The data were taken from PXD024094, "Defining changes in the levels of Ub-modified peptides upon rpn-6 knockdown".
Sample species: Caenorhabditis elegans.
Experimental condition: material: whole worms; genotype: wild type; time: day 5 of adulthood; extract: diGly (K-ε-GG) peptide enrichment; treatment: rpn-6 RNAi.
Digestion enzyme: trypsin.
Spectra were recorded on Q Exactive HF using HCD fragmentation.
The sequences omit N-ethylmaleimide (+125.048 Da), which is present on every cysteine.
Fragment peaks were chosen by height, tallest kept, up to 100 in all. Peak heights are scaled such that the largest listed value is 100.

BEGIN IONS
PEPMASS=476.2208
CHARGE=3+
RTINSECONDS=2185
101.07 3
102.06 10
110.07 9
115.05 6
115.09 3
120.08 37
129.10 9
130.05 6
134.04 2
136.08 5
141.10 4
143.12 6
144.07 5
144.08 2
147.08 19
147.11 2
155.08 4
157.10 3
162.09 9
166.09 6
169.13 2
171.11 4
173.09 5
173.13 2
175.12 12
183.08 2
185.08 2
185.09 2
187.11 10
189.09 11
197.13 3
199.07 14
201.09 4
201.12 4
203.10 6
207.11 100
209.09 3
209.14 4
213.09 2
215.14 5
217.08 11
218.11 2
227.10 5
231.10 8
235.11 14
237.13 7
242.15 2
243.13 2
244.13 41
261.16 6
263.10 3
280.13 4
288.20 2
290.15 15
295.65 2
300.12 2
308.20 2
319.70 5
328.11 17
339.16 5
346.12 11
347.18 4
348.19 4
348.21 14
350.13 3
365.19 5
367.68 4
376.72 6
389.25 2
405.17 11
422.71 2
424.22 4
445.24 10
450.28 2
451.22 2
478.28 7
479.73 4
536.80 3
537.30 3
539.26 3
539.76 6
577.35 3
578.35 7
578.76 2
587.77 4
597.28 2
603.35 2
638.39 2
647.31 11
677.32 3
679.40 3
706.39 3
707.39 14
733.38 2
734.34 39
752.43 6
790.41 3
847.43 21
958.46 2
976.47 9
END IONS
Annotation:
102.06 immonium E
120.08 immonium F
175.12 y1
207.11 a2
235.11 b2
290.15 y2
328.11 internal DTE-H2O
346.12 internal DTE
350.13 b3
367.68 y5²⁺
405.17 y3
424.22 y6²⁺
479.73 y7-H2O²⁺
539.26 y8²⁺
587.77 y9-H2O²⁺
647.31 y4
734.34 y5
847.43 y6
958.46 y7-H2O
976.47 y7
Likeliest peptide: SFDTELSK(+114.04)DDR [near certain]
Modified residues: a diglycine remnant of ubiquitin on K8; Error: +2.4 ppm; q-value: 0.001; Organism: Caenorhabditis elegans; Order not shown by the fragments: S1-F2